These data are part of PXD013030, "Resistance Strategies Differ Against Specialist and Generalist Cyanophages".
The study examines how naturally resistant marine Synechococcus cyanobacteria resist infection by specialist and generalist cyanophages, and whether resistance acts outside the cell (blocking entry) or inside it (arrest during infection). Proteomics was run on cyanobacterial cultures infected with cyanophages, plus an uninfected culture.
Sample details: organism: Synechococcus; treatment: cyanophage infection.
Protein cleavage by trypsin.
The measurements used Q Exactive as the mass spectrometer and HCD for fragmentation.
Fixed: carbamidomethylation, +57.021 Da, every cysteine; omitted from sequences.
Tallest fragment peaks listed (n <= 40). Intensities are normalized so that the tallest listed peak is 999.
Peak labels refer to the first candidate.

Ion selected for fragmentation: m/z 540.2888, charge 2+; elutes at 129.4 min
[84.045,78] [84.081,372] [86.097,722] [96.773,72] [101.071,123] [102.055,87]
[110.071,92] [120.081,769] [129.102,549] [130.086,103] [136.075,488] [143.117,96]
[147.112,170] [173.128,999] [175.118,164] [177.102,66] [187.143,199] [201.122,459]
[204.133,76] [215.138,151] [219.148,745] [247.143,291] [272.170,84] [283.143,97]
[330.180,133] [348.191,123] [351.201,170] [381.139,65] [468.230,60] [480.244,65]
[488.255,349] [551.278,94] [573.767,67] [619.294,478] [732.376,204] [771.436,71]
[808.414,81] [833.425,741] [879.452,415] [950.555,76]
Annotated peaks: 175.118 y1+ +R | 488.255 y5+ | 619.294 y6+ +M | 732.376 y7+ +L | 833.425 y8+ +T | 247.143 b2+ +FV | 348.191 b3+ +T | 330.180 b3-H2O+ | 219.148 a2+ | 173.128 int(VT-CO) | 187.143 int(TL-CO) | 201.122 int(VT) | 215.138 int(TL) | 84.045 imm(Q-NH3) | 86.097 imm(L/I) | 101.071 imm(Q) | 120.081 imm(F)
Proposed peptide: FVTLMGQGAR
Estimated confidence: 99%
Also possible: none close
Modifications: none | Calculated monoisotopic mass: 1078.5593 Da | Error: +3.4 ppm | Explained intensity: 66% | Backbone bonds with an ion: 5 of 9 | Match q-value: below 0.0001 | Observed mass: 1078.563 Da | Residues whose order the peaks leave open: F1-V2, G6-A9